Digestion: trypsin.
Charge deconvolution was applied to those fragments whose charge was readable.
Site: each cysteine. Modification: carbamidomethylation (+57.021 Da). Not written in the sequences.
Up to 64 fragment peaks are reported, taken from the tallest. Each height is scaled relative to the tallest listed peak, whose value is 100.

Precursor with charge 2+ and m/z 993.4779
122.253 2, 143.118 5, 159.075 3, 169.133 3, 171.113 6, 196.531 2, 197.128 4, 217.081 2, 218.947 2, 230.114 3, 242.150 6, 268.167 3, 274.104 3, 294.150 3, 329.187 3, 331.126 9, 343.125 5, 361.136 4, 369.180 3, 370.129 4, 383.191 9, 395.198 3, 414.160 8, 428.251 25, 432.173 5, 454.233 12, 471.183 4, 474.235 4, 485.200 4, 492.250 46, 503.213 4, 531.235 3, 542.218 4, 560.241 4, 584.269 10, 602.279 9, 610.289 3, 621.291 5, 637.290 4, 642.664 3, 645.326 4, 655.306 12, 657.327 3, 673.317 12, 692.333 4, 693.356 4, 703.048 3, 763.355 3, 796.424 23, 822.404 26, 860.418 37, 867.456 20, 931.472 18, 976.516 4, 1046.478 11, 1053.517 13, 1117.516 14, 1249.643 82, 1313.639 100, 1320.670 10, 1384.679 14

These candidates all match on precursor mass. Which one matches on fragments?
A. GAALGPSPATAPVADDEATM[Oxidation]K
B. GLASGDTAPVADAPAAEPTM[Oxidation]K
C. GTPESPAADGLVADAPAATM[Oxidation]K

B, peptide GLASGDTAPVADAPAAEPTM[Oxidation]K.

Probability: 99%
Fragment annotation: y13 1313.639, y13-CH4SO 1249.643, y4 492.250, y8 860.418, y4-CH4SO 428.251, y8-CH4SO 796.424, y9-CH4SO 867.456, y9 931.472, y11 1117.516, y14 1384.679, y11-CH4SO 1053.517, b8 673.317, b8-H2O 655.306, int(PVADA) 454.233, y10 1046.478, b7-H2O 584.269, int(PVAD) 383.191, int(ASGD) 331.126, b7 602.279, b3 242.150, b2 171.113, a2 143.118, y5 621.291, y4-H2O 474.235, int(SGDT) 361.136, a8 645.326, y6 692.333, int(PV) 197.128, y13++ 657.327, b4 329.187, int(GDT) 274.104, int(PV-CO) 169.133, y2 294.150, int(APV) 268.167, y3 395.198, int(AS) 159.075, y7 763.355, int(PAAE) 369.180, int(DT) 217.081